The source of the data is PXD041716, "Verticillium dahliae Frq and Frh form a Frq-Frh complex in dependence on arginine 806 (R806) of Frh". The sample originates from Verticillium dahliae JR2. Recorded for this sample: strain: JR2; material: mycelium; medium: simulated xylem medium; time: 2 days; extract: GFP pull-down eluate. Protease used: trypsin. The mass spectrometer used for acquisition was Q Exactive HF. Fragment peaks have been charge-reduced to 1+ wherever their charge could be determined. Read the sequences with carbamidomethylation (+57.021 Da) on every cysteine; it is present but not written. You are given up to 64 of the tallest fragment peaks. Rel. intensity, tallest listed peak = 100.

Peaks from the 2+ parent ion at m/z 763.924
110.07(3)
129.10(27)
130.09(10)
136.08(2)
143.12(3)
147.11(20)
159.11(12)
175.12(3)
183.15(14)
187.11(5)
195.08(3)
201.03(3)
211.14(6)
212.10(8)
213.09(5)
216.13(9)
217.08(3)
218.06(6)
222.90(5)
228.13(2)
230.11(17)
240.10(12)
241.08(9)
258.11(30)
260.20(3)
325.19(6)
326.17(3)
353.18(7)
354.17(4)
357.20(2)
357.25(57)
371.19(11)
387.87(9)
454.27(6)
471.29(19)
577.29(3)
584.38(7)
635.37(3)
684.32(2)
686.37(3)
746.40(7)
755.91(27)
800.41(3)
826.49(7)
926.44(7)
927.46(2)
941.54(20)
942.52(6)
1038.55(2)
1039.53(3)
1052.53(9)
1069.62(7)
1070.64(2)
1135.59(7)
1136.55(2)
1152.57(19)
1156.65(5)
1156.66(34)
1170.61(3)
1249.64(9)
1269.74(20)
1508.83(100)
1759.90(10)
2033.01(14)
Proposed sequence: QEISKDELLNPIK
ID confidence: 99%
Formula: C67H115N17O23
Calculated mass: 1525.8352 Da
Share of listed intensity explained: 57%
Backbone bonds with an ion: 10 of 12
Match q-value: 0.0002
Species: Verticillium dahliae
Order not shown by the fragments: Q1-E2, E7-L8
Assigned peaks: 129.10 -> y1-H2O | 130.09 -> y1-NH3 | 147.11 -> y1 | 183.15 -> internal PI-CO | 211.14 -> internal PI | 212.10 -> internal NP | 216.13 -> internal SK | 228.13 -> internal LN | 230.11 -> a2 | 240.10 -> b2-H2O | 241.08 -> b2-NH3 | 258.11 -> b2 | 260.20 -> y2 | 325.19 -> internal LNP | 353.18 -> b3-H2O | 354.17 -> b3-NH3 | 357.25 -> y3 | 371.19 -> b3 | 454.27 -> y4-NH3 | 471.29 -> y4 | 577.29 -> b10-NH3++ | 584.38 -> y5 | 635.37 -> y11++ | 684.32 -> b6-NH3 | 826.49 -> y7 | 926.44 -> b8-NH3 | 941.54 -> y8 | 1038.55 -> b9-H2O | 1039.53 -> b9-NH3 | 1069.62 -> y9 | 1152.57 -> b10-H2O | 1156.65 -> y10 | 1170.61 -> b10 | 1249.64 -> b11-H2O | 1269.74 -> y11